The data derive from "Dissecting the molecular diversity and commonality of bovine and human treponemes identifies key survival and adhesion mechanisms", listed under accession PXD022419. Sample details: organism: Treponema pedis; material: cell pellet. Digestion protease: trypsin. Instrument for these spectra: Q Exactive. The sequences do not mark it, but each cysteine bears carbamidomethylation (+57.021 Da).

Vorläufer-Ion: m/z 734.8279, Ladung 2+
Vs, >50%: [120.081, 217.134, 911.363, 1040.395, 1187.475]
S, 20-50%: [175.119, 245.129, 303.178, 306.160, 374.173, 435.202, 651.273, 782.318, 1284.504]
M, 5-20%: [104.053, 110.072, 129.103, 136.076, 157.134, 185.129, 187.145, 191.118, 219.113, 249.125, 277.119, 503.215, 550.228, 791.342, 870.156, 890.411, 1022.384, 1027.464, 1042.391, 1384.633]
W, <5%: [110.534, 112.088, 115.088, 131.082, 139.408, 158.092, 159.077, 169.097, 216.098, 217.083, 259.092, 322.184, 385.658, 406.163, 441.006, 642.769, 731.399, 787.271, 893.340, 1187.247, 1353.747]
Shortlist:
#1 LAPFEEMTDEMR [very high, 99%]
Formula: C62H97N15O22S2 | Monoisotopic mass: 1467.6374 Da | Bonds covered: 10 of 11 | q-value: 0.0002 | Source protein: 3-oxoacyl-[acyl-carrier protein] reductase (fabG, S6A3A6) | Protein positions: 96-107 | Stretches of unproven order: L1-A2
Ion assignments:
ion	m/z
Imm-M	104.053
Imm-R-17	112.088
Imm-F	120.081
a2	157.134
y1-17	158.092
internal-AP	169.097
y1	175.119
b2	185.129
internal-TD	217.083
internal-PF-28	217.134
internal-PF	245.129
internal-FE-28	249.125
internal-EE	259.092
internal-FE	277.119
y2	306.160
internal-PFE	374.173
internal-FEE	406.163
y3	435.202
internal-PFEE	503.215
y4	550.228
y10^2	642.769
y5	651.273
y6	782.318
y7-18	893.340
y7	911.363
y8-18	1022.384
y8	1040.395
y9	1187.475